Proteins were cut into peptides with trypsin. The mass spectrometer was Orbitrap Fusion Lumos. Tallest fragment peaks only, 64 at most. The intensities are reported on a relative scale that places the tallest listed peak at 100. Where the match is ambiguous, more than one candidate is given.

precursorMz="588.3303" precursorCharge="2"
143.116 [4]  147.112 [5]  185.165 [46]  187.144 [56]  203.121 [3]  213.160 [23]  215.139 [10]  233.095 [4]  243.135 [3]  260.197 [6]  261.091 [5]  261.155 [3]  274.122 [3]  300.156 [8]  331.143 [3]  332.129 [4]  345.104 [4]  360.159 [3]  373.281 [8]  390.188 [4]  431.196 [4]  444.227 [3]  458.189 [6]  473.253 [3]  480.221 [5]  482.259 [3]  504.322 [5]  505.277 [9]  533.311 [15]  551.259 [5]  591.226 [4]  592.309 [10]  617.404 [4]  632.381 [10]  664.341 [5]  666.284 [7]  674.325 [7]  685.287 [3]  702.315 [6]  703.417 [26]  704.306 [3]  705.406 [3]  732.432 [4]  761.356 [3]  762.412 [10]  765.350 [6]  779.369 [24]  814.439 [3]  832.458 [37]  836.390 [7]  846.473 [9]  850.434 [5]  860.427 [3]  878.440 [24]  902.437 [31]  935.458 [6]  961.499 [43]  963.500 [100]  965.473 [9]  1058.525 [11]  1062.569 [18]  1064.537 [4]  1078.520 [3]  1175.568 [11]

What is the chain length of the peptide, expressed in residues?
The peptide has 10 residues.

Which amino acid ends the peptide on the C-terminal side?
Lysine, K.

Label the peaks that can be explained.
y1 +K = 147.11; y2 +L = 260.20; y3 +I = 373.28; y4 +C(cam) = 533.31; y5 +V = 632.38; y6 +A = 703.42; y7 +E = 832.46; y8 +M = 963.50; y8²⁺ = 482.26; y9 +V = 1062.57; b2 +LV = 213.16; y8-H2O²⁺ = 473.25; a2 = 185.17; int ME-CO = 233.10; int ME = 261.09; int C(cam)I = 274.12; int EAV = 300.16; int AVC(cam) = 331.14; int MEA = 332.13; int VME = 360.16; int VMEA = 431.20; int AVC(cam)I = 444.23

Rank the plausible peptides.
LVMEAVC(cam)ILK
Conf.: 99%

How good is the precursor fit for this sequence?
The calculated m/z is 588.3300, so the error is +0.6 ppm.

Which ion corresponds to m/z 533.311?
The peak at m/z 533.311 comes from y4, that is, the last 4 residues (CILK), charge 1+.